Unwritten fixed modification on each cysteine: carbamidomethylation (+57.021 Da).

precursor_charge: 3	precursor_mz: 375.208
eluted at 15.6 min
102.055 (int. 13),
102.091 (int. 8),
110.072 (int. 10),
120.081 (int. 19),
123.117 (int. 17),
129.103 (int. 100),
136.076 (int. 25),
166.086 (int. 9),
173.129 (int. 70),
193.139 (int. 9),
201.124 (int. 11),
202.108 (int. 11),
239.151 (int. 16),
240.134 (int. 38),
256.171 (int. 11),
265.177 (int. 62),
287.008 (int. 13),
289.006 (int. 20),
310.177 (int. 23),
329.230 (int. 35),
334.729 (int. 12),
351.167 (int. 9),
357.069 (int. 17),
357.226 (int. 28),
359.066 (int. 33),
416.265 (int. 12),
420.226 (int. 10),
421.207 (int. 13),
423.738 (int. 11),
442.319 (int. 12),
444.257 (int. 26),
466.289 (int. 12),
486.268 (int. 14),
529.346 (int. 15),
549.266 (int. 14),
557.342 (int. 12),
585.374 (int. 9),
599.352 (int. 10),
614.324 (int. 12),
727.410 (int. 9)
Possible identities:
1) SLRSIEQKY	very high, 99%
Chemical formula: C49H82N14O16 | Calculated monoisotopic mass: 1122.6033 Da | Share of listed intensity explained: 40% | Backbone bonds with an ion: 5 of 8 | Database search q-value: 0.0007 | Protein match: Sperm acrosome-associated protein 9 (SPACA9, Q96E40) | Species: Homo sapiens | Cleavage: one end was not made by the enzyme
Fragment matches: 173.129: a2; 329.230: a3; 357.226: b3; 444.257: b4; 136.076: immonium Y; 310.177: y2; 529.346: a5; 486.268: int(RSIE); 549.266: y4-H2O; 102.055: immonium E; 421.207: y3-NH3; 557.342: b5; 416.265: a4; 201.124: b2; 420.226: y3-H2O

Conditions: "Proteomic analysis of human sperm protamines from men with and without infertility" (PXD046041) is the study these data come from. The sample was prepared from Homo sapiens. Experimental condition: material: sperm; extract: acid-extracted protamines, gel bands of protamine 1 and 2. The digestion used chymotrypsin. MS instrument: Orbitrap Fusion Lumos.